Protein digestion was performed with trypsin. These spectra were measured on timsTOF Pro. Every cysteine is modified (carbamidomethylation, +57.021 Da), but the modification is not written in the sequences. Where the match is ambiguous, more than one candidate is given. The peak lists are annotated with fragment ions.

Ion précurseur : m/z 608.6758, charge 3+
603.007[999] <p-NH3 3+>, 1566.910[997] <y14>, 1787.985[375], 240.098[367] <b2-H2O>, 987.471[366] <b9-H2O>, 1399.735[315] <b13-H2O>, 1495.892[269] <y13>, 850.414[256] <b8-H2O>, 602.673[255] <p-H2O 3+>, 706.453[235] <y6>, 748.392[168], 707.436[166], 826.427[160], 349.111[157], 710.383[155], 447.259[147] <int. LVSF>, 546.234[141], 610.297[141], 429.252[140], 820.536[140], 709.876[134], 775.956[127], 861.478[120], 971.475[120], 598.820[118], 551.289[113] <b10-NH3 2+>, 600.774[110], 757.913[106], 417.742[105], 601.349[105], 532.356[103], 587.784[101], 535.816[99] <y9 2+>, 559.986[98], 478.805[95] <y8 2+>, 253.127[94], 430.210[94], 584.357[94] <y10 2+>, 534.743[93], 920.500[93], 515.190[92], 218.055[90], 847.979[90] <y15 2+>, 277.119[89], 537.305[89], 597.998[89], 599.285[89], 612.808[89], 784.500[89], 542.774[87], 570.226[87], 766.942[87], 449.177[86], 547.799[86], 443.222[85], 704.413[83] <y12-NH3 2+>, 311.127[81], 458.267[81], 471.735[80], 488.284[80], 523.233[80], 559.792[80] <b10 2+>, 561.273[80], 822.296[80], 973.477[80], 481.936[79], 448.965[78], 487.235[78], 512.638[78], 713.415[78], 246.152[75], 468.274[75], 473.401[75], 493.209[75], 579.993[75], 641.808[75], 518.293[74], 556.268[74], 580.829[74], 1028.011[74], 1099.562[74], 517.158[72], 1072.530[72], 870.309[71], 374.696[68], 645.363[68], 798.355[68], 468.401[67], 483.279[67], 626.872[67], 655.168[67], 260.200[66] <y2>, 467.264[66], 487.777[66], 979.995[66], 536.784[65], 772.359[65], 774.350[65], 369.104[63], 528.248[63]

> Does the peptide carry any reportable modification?
No modification to report.

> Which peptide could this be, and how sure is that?
EQAATRPNHLLVSFLK - high

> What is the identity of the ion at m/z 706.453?
At m/z 706.453 the ion is y6, which denotes the last 6 residues (LVSFLK), charge 1+.